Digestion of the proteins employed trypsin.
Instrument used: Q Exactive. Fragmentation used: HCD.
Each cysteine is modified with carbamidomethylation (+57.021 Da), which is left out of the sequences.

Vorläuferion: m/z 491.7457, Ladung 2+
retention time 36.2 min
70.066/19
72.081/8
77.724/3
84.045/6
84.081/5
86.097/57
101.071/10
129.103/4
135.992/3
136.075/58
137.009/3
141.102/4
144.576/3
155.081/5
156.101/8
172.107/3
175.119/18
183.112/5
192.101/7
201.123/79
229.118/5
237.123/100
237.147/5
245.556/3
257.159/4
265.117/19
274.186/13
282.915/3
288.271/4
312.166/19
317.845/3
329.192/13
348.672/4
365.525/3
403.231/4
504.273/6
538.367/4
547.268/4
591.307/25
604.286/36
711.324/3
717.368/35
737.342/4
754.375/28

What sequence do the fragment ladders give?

In neutral form, the 2+ precursor at m/z 491.7457 has a mass of 981.477 Da.

y series, C-terminal residue first, counted from water plus a proton (19.018):
y1 175.119: +156.101 = R
y2 274.186: +99.067 = V
y3 403.231: +129.045 = E
y4 504.273: +101.042 = T
y5 591.307: +87.034 = S
y6 754.375: +163.068 = Y
Last y ion to MH+: 228.11 = a gap (could be D + L/I, or E + V, or M + P, in either order)

Partial sequence: {228.11}YSTEVR.

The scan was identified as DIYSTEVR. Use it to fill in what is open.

228.11 Da is DI, whose residues add up to 228.111.
Its calculated mass is 981.477 Da, and the precursor gives 981.477.

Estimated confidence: 99%
Peak labels: 72.081: V immonium; 84.045: E-H2O immonium; 86.097: L/I immonium; 136.075: Y immonium; 175.119: y1; 201.123: a2; 229.118: b2; 257.159: y2-NH3; 274.186: y2; 403.231: y3; 504.273: y4; 591.307: y5; 737.342: y6-NH3; 754.375: y6